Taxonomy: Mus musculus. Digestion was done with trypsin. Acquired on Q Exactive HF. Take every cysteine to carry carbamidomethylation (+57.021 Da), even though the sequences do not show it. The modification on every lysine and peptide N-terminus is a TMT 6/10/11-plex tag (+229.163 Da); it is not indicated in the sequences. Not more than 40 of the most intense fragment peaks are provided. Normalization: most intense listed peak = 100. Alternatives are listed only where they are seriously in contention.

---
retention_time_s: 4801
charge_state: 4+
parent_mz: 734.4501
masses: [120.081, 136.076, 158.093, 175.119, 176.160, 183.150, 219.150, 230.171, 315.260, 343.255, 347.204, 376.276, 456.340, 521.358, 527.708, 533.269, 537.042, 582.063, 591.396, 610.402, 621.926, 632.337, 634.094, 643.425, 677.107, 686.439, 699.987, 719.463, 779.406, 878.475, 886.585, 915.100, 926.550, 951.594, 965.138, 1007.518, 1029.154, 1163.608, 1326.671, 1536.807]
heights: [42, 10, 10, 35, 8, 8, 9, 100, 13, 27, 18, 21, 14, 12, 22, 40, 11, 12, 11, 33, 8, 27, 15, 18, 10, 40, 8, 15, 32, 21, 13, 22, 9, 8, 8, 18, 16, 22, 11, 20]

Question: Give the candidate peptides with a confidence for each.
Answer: LIKVEKPLYGVEVFVGETAR (0.99)

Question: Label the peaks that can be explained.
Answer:
m/z 120.081: immonium F
m/z 136.076: immonium Y
m/z 158.093: y1-NH3
m/z 175.119: y1
m/z 230.171: whole tag
m/z 315.260: a1
m/z 343.255: b1
m/z 347.204: y3
m/z 456.340: b2
m/z 521.358: b5 2+
m/z 533.269: y5
m/z 537.042: b8 3+
m/z 591.396: b9 3+
m/z 610.402: b10 3+
m/z 632.337: y6
m/z 643.425: b11 3+
m/z 686.439: b12 3+
m/z 699.987: b6 2+
m/z 719.463: b13 3+
m/z 779.406: y7
m/z 878.475: y8
m/z 886.585: b9 2+
m/z 915.100: b10 2+
m/z 1007.518: y9
m/z 1029.154: b12 2+
m/z 1163.608: y11
m/z 1326.671: y12
m/z 1536.807: y14

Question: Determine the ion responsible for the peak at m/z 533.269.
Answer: m/z 533.269 is identified as y5, representing the last 5 residues (GETAR), charge 1+.

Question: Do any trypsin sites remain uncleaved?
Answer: n = 1; after K3.